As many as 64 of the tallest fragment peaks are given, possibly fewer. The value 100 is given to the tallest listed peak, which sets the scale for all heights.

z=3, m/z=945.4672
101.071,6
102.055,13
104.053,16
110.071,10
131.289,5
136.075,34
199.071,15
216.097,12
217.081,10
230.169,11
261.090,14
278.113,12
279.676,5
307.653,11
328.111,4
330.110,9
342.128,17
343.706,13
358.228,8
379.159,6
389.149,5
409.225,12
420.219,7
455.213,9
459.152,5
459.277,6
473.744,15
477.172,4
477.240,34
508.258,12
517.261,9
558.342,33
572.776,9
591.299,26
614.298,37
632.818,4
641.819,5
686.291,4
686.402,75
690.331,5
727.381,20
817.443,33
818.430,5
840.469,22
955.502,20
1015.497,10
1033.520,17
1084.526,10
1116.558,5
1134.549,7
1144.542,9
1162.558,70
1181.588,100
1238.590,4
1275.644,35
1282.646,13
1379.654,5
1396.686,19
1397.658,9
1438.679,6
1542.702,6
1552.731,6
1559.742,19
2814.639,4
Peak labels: y4 420.219, y5 477.240, y6 614.298, y6^2+ 307.653, y7 727.381, y8 840.469, y9 955.502, y10 1084.526, y11 1181.588, y11^2+ 591.299, y12 1282.646, y12^2+ 641.819, y13 1396.686, y14 1559.742, b1 358.228, b2 459.277, b3 558.342, b4 686.402, b5 817.443, b7 1033.520, b8 1162.558, b9 1275.644, b11 1552.731, y12-H2O^2+ 632.818, y13-NH3 1379.654, y13-NH3^2+ 690.331, y14-NH3 1542.702, b7-H2O 1015.497, b8-H2O 1144.542, internal ES-H2O 199.071, internal NT 216.097, internal ES 217.081, internal ME 261.090, internal YN 278.113, internal PED 342.128, internal YNT 379.159, internal QME 389.149, internal PEDI 455.213, imm(Q) 101.071, imm(E) 102.055, imm(M) 104.053, imm(H) 110.071, imm(Y) 136.075, tag ion 230.169
Best hit: [TMT6plex]-QTVQMESEIYNTPEDIIHGSGTR
Certainty: confident
PTMs: a TMT 6/10/11-plex tag on the N-terminus | Molecular formula: C117[13C]4H193N32[15N]O43S | Monoisotopic mass: 2833.3755 Da | Share of listed intensity explained: 85% | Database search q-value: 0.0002 | Source protein: hexokinase (HK1, A0A8V0ZU96) | Residues: 112-134 | Organism: Gallus gallus | Stretches of unproven order: E6-S7, S20-R23

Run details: Organism(s): Gallus gallus. Conditions of this sample: strain: specific-pathogen-free chicken; material: bursa of Fabricius; fraction: 5. The protease used was trypsin. MS/MS on Q Exactive Plus, fragmentation by HCD.